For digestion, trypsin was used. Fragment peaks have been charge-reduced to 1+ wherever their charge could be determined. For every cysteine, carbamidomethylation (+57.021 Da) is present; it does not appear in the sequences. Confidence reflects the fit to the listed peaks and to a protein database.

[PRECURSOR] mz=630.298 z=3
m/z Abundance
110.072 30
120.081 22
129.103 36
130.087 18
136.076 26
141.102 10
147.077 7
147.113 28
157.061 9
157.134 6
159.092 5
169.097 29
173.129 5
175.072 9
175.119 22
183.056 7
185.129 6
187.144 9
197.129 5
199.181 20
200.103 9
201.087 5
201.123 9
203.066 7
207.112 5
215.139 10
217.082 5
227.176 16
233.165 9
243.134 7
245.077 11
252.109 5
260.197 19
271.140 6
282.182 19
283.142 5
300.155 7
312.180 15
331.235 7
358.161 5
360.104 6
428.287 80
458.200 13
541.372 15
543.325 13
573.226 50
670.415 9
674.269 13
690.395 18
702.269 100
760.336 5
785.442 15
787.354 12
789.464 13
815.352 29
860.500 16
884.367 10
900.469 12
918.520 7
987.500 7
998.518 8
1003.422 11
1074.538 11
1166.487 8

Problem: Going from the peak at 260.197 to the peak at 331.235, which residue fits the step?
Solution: The spacing comes out at 71.038. That corresponds to alanine (A), residue mass 71.037.

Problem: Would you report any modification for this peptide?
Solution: Negative.

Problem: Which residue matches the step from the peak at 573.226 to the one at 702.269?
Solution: The separation is 129.043, consistent with glutamate (E) at residue mass 129.043.

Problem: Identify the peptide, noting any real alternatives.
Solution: DRADDELSSDDELPALK
Conf.: 99%
Other possibilities: n/a

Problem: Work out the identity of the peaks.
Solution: 147.113 is y(1) | 260.197 is y(2) | 331.235 is y(3) | 428.287 is y(4) | 541.372 is y(5) | 670.415 is y(6) | 785.442 is y(7) | 900.469 is y(8) | 987.500 is y(9) | 1074.538 is y(10) | 458.200 is b(4) | 573.226 is b(5) | 702.269 is b(6) | 815.352 is b(7) | 129.103 is y(1)-H2O | 130.087 is y(1)-NH3 | 884.367 is b(8)-H2O | 787.354 is a(7) | 141.102 is int. PA-CO | 147.077 is int. SS-CO | 157.061 is int. SS-H2O | 157.134 is int. AL-CO | 169.097 is int. PA | 173.129 is int. LS-CO | 175.072 is int. SS | 185.129 is int. AL | 201.123 is int. LS | 203.066 is int. SD | 215.139 is int. EL-CO | 217.082 is int. DE-CO | 243.134 is int. EL | 245.077 is int. DE | 282.182 is int. LPA | 358.161 is int. DEL | 360.104 is int. DDE

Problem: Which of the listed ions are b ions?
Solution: b4, b5, b6 and b7.

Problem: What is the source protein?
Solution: SFRICE_003375 (SFRICE_003375, A0A2H1V9S4, Spodoptera frugiperda), residues 28 to 44 (not unique: other genes encoding it, 1).